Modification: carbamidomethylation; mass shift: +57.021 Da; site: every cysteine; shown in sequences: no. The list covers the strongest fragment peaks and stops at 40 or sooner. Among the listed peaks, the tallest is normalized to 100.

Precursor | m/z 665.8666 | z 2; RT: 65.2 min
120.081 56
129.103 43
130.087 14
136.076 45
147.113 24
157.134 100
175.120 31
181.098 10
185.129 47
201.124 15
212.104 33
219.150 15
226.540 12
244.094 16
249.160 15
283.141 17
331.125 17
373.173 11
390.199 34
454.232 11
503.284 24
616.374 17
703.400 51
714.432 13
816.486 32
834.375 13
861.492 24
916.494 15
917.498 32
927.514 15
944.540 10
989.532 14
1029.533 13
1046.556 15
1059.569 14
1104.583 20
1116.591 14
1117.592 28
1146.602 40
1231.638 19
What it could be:
- ALSDQLSLINEK (firm, 99%)
PTMs: none; Monoisotopic mass: 1329.7140 Da; Error: +3.5 ppm; Intensity explained: 53%; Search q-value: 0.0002; Species: Fervidobacterium pennivorans; Neutral mass: 1329.719 Da
Peak assignments: {"129.103": "y(1)-18", "130.087": "y(1)-17", "147.113": "y(1)", "157.134": "a(2)", "185.129": "b(2)", "201.124": "internal LS", "244.094": "internal DQ", "331.125": "internal SDQ", "373.173": "y(3)-17", "390.199": "y(3)", "503.284": "y(4)", "616.374": "y(5)", "703.400": "y(6)", "816.486": "y(7)", "927.514": "y(8)-17", "944.540": "y(8)", "1059.569": "y(9)", "1146.602": "y(10)"}

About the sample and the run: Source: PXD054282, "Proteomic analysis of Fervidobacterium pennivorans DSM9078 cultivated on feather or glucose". In terms of species, the sample is from Fervidobacterium pennivorans DSM 9078. Sample conditions: strain: DSM 9078; genome: CP003260. Digestion enzyme: trypsin. The instrument used was Orbitrap Exploris 480.